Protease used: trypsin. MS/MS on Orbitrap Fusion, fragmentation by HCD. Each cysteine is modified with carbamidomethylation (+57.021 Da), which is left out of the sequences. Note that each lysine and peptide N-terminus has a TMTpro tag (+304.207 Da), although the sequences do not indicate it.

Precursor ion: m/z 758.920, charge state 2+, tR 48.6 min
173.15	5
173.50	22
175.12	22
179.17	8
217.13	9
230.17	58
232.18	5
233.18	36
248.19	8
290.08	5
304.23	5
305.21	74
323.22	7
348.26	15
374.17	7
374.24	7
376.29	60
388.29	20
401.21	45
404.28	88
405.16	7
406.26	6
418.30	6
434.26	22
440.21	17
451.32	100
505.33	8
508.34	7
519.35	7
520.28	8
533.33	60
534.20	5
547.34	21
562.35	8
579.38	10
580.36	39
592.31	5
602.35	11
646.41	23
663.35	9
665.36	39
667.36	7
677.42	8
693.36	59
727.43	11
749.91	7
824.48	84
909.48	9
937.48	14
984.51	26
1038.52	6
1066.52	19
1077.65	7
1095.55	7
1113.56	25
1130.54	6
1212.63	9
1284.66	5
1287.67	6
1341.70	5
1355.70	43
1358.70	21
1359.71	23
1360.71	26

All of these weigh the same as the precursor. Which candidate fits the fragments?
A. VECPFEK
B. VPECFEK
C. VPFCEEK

VECPFEK, option A. Number of matched b and y ions: 11 for A, 7 for B and 6 for C.

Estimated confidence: 99%
What each peak is: 451.32: y1 | 580.36: y2 | 727.43: y3 | 824.48: y4 | 984.51: y5 | 1113.56: y6 | 404.28: b1 | 533.33: b2 | 693.36: b3 | 937.48: b5 | 1066.52: b6 | 562.35: y2-H2O | 1095.55: y6-H2O | 376.29: a1 | 505.33: a2 | 665.36: a3 | 909.48: a5 | 1038.52: a6 | 749.91: precursor-H2O^2 | 290.08: EC internal | 374.17: PFE internal | 405.16: CPF internal | 534.20: ECPF internal | 305.21: cleaved tag